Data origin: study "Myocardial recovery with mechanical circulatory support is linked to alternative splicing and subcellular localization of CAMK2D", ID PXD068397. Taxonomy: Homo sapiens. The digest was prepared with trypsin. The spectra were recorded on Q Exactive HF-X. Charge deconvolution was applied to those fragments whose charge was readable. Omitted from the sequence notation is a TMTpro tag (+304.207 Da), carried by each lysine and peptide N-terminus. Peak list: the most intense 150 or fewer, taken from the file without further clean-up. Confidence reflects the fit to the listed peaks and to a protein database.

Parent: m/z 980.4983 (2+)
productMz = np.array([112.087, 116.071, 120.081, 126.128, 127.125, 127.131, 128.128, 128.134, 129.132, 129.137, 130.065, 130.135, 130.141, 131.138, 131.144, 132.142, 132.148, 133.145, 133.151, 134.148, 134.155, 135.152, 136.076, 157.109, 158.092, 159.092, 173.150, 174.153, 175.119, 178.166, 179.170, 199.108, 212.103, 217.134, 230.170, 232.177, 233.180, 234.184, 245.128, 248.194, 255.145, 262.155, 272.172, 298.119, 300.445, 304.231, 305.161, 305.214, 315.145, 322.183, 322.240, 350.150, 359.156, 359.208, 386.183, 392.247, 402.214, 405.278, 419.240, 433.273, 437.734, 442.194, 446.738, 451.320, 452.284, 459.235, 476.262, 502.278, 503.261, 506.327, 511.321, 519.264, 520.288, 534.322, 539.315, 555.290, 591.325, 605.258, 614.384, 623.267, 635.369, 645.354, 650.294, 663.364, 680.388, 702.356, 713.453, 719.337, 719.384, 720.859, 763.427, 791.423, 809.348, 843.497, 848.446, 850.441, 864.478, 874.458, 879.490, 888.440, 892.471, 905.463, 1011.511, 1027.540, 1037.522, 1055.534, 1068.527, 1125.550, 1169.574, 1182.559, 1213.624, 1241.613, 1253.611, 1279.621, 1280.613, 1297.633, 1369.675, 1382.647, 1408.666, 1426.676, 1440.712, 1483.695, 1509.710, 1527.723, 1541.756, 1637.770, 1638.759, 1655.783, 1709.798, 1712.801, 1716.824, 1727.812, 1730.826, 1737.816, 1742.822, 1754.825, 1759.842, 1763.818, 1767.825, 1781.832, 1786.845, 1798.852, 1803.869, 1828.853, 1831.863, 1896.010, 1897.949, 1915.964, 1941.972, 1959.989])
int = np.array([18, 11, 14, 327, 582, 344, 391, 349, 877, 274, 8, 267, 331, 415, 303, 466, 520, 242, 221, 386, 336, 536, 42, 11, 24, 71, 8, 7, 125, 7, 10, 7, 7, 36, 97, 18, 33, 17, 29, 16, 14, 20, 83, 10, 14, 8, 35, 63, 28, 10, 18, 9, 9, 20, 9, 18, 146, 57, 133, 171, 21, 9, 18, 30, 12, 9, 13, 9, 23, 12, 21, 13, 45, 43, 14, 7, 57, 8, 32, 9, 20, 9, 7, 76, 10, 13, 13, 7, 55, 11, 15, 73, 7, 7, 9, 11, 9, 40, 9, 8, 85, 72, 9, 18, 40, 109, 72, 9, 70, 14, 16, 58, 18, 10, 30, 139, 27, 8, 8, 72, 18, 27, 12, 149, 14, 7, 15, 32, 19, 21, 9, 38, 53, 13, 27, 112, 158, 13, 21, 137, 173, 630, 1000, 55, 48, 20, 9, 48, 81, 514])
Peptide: QTEQTYWQATPFR
Estimated probability: 0.99
Also possible: none close
Modified residues: only the fixed ones; Theoretical neutral mass: 1958.9811 Da; Mass error: +0.5 ppm; Precursor neutral mass: 1958.982 Da; Order not shown by the fragments: P11-F12
Fragment ions: y(1) 175.12, y(3) 419.24, y(4) 520.29, y(5) 591.33, y(6) 719.38, y(7) 905.46, y(8) 1068.53, y(9) 1169.57, y(10) 1297.63, y(11) 1426.68, y(12) 1527.72, b(1) 433.27, b(2) 534.32, b(3) 663.36, b(4) 791.42, b(5) 892.47, b(6) 1055.53, b(7) 1241.61, b(8) 1369.68, b(9) 1440.71, b(10) 1541.76, y(1)-18 157.11, y(1)-17 158.09, y(2)-17 305.16, y(3)-17 402.21, y(4)-18 502.28, y(4)-17 503.26, y(6)-17 702.36, y(7)-17 888.44, y(10)-18 1279.62, y(10)-17 1280.61, y(11)-18 1408.67, y(12)-18 1509.71, b(3)-18 645.35, b(5)-18 874.46, b(6)-18 1037.52, a(1) 405.28, a(2) 506.33, a(3) 635.37, a(4) 763.43, a(5) 864.48, a(6) 1027.54, a(7) 1213.62, parent 1959.99, internal TEQ 359.16, internal WQA 386.18, R-17 immonium 112.09, F immonium 120.08, Y immonium 136.08, W immonium 159.09, tag ion 305.21, tag reporter 126.13, tag reporter 127.13, tag reporter 127.13, tag reporter 128.13, tag reporter 128.13, tag reporter 129.13, tag reporter 129.14, tag reporter 130.14, tag reporter 130.14, tag reporter 131.14, tag reporter 131.14, tag reporter 132.14, tag reporter 132.15, tag reporter 133.15, tag reporter 133.15, tag reporter 134.15, tag reporter 134.16, tag reporter 135.15